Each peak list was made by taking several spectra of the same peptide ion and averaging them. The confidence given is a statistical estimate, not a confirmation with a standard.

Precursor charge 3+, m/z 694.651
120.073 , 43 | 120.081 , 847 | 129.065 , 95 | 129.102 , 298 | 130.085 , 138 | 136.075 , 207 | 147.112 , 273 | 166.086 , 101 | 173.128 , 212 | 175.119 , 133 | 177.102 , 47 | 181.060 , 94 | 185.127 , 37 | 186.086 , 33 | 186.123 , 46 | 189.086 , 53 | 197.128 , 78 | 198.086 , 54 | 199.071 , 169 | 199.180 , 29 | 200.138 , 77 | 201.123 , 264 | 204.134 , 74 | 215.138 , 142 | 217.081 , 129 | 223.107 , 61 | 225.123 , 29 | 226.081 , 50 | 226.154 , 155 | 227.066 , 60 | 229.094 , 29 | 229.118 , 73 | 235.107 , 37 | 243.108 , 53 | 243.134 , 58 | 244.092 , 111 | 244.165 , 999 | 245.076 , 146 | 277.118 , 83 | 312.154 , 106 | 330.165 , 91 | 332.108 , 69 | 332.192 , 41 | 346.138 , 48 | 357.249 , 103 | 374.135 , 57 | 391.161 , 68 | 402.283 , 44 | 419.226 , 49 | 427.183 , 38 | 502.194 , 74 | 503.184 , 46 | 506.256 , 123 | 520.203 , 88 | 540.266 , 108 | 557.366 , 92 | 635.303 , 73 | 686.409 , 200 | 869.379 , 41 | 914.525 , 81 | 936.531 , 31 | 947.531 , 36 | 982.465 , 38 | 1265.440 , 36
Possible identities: {"QDFESTDESEDIESLIPK": "99%"}
Modifications: none
Share of listed intensity explained: 72%
Bonds covered: 9 of 17
Protein: Protein POF1B (POF1B, Q8WVV4)
Protein positions: 287-304
Organism: Homo sapiens
Order taken from the database: Q1-D2, S5-E10, D11-I12, S14-L15
Peaks accounted for:
120.073 , 43 = ? | 120.081 , 847 = immonium F | 129.065 , 95 = ? | 129.102 , 298 = y(1)-H2O | 130.085 , 138 = y(1)-NH3 | 136.075 , 207 = ? | 147.112 , 273 = y(1) | 166.086 , 101 = ? | 173.128 , 212 = internal SL-CO | 175.119 , 133 = ? | 177.102 , 47 = ? | 181.060 , 94 = ? | 185.127 , 37 = ? | 186.086 , 33 = ? | 186.123 , 46 = ? | 189.086 , 53 = internal ST | 197.128 , 78 = ? | 198.086 , 54 = ? | 199.071 , 169 = internal ES-H2O | 199.180 , 29 = ? | 200.138 , 77 = ? | 201.123 , 264 = internal SL | 204.134 , 74 = ? | 215.138 , 142 = internal IE-CO | 217.081 , 129 = internal ES | 223.107 , 61 = ? | 225.123 , 29 = internal IE-H2O | 226.081 , 50 = b(2)-H2O | 226.154 , 155 = y(2)-H2O | 227.066 , 60 = b(2)-NH3 | 229.094 , 29 = ? | 229.118 , 73 = internal DI | 235.107 , 37 = ? | 243.108 , 53 = ? | 243.134 , 58 = internal IE | 244.092 , 111 = b(2) | 244.165 , 999 = y(2) | 245.076 , 146 = internal DE | 277.118 , 83 = internal FE | 312.154 , 106 = internal IES-H2O | 330.165 , 91 = internal IES | 332.108 , 69 = internal DES | 332.192 , 41 = ? | 346.138 , 48 = ? | 357.249 , 103 = y(3) | 374.135 , 57 = b(3)-NH3 | 391.161 , 68 = b(3) | 402.283 , 44 = ? | 419.226 , 49 = ? | 427.183 , 38 = ? | 502.194 , 74 = b(4)-H2O | 503.184 , 46 = ? | 506.256 , 123 = ? | 520.203 , 88 = b(4) | 540.266 , 108 = ? | 557.366 , 92 = y(5) | 635.303 , 73 = ? | 686.409 , 200 = y(6) | 869.379 , 41 = ? | 914.525 , 81 = y(8) | 936.531 , 31 = ? | 947.531 , 36 = ? | 982.465 , 38 = ? | 1265.440 , 36 = b(11)-H2O

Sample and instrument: organism=Homo sapiens. These are HCD spectra.